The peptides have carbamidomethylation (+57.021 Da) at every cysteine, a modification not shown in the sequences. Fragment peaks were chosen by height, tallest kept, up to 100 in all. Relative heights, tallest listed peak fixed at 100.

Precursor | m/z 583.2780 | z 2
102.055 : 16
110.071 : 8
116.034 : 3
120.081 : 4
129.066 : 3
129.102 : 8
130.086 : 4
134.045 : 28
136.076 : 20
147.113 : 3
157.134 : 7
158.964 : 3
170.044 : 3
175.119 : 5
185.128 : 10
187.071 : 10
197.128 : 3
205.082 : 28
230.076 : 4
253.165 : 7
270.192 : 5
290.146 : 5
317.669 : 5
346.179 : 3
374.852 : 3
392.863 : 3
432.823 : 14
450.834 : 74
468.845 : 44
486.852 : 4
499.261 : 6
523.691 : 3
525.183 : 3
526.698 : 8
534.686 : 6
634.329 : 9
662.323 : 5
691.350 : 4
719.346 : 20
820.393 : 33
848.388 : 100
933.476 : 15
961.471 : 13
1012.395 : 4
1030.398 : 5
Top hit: LRDNYGELAD (very strong)
PTMs: none
Monoisotopic mass: 1164.5411 Da
Mass error: +0.3 ppm
Matched intensity: 60%
Cleavages seen: 7 of 9
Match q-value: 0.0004
Source protein: Albumin (Alb, P02770)
Neutral mass: 1164.541 Da
Order not shown by the fragments: L1-R2, D3-N4
Assignments: imm E 102.055, y1-H2O 116.034, y1 134.045, imm Y 136.076, internal LA-CO 157.134, internal LA 185.128, y2-H2O 187.071, y2 205.082, internal DN 230.076, b2-NH3 253.165, b2 270.192, b4 499.261, a5 634.329, b5 662.323, a6 691.350, b6 719.346, a7 820.393, b7 848.388, a8 933.476, b8 961.471

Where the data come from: Material from Rattus norvegicus was analysed. Scent marks, urine or clitoral gland extracts diluted in 25 mM ammonium bicarbonate, in-solution trypsin digestion; nanoLC C18 (50 cm) 3-40% acetonitrile gradient, Q Exactive or Q Exactive HF, DDA top-10 HCD, label-free quantification. Experimental condition: method: nanoLC-MS/MS, data-dependent acquisition, label-free. The proteins had been digested by trypsin.